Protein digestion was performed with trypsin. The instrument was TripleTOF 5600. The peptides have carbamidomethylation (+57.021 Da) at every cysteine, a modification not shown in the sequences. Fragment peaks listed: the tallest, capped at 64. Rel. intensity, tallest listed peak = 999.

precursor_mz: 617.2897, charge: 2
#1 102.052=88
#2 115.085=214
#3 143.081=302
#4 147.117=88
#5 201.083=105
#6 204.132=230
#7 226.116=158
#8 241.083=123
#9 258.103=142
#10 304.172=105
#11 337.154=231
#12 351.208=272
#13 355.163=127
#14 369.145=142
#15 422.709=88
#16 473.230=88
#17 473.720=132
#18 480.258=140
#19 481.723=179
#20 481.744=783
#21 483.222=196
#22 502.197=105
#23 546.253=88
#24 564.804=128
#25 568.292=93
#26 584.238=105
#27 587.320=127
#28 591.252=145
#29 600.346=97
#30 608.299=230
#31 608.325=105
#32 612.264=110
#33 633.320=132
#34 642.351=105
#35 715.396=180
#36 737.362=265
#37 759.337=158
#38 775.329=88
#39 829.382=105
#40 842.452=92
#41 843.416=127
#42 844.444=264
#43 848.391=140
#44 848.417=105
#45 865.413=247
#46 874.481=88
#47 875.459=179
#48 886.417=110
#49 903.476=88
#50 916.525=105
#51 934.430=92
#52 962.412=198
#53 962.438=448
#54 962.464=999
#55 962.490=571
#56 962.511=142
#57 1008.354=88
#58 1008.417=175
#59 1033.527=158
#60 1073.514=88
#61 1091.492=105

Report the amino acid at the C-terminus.
K (lysine).

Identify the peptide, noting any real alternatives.
AAEPQEQEFGK
Certainty: 99%

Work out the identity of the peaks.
[(115.085, "a2"), (143.081, "b2"), (204.132, "y2"), (351.208, "y3"), (355.163, "internal-EPQ"), (483.222, "internal-PQEQ"), (546.253, "y9(2+)"), (608.299, "y5"), (612.264, "internal-PQEQE"), (848.391, "y7-NH3"), (865.413, "y7"), (962.464, "y8"), (1091.492, "y9")]

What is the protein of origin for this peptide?
182 kDa tankyrase-1-binding protein (TNKS1BP1, Q9C0C2), residues 944 to 954.

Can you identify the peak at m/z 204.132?
m/z 204.132 corresponds to y2, i.e. the last 2 residues (GK), charge 1+.